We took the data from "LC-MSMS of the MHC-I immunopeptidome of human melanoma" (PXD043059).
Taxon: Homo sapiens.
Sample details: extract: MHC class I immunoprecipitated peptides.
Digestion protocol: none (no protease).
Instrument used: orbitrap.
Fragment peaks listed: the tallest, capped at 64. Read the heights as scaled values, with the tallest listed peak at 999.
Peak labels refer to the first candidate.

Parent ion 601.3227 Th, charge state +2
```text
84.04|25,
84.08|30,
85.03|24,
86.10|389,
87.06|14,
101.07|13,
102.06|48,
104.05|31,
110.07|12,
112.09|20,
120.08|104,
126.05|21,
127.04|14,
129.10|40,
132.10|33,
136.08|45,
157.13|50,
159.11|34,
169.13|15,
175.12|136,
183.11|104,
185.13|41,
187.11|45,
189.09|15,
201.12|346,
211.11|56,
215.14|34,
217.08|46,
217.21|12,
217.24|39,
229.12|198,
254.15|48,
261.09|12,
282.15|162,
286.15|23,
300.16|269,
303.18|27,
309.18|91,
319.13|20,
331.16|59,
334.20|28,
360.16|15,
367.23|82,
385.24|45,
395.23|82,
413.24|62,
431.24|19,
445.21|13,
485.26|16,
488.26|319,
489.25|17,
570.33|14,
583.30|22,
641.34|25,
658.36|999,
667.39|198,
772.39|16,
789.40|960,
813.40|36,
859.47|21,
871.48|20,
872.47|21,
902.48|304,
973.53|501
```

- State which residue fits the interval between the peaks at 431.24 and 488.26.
  The match is glycine (G): gap 57.02, residue mass 57.02.

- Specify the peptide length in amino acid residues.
  Peptide length = 11 residues.

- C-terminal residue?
  The residue is arginine (R).

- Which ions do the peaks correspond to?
  175.12 → y_1
303.18 → y_2
431.24 → y_3
488.26 → y_4
658.36 → y_6
789.40 → y_7
902.48 → y_8
973.53 → y_9
229.12 → b_2
300.16 → b_3
413.24 → b_4
286.15 → y_2-NH3
641.34 → y_6-NH3
211.11 → b_2-H2O
282.15 → b_3-H2O
395.23 → b_4-H2O
102.06 → a_1
201.12 → a_2
385.24 → a_4
157.13 → int AL-CO
185.13 → int AL
84.04 → imm(E-H2O)
86.10 → imm(L/I)
101.07 → imm(Q)
104.05 → imm(M)
112.09 → imm(R-NH3)

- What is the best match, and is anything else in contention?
  EVALMGLGQQR [confident]

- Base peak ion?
  The ion at m/z 658.36 is y_6, corresponding to the last 6 residues (GLGQQR), charge 1+.

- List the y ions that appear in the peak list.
  y1, y2, y3, y4, y6, y7, y8 and y9.

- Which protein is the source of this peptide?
  Zinc finger SWIM domain-containing protein 5 (ZSWIM5, Q9P217), residues 663 to 673.

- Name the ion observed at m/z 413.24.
  At m/z 413.24 the ion is b_4, which denotes the first 4 residues (EVAL), charge 1+.